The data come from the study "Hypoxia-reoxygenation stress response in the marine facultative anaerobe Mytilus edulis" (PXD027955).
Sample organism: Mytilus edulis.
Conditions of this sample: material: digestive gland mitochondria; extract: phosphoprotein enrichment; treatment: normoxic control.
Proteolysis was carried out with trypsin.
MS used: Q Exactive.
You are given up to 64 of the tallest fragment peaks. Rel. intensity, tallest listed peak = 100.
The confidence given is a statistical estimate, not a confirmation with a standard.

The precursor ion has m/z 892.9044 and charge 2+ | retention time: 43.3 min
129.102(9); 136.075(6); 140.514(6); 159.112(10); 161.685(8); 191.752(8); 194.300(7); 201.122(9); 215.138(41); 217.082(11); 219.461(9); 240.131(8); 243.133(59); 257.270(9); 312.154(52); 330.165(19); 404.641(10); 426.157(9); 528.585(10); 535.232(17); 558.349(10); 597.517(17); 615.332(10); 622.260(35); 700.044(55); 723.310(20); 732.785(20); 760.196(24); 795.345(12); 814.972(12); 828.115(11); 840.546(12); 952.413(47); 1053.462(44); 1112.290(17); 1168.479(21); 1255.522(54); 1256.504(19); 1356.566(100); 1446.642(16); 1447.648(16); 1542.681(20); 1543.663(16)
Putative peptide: LESVTSDTGTATSGDESK
Match confidence: 99%
Other candidates: none
Mods: none
Molecular formula: C70H117N19O35
Precursor error: -1.0 ppm
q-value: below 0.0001
Precursor neutral mass: 1783.794 Da
Peak labels:
ion	m/z
y1-H2O	129.102
internal VT	201.122
a2	215.138
internal ES	217.082
b2	243.133
b3-H2O	312.154
b3	330.165
y5	535.232
y6	622.260
y7	723.310
y10	952.413
y11	1053.462
y12	1168.479
y13	1255.522
y14	1356.566
y16	1542.681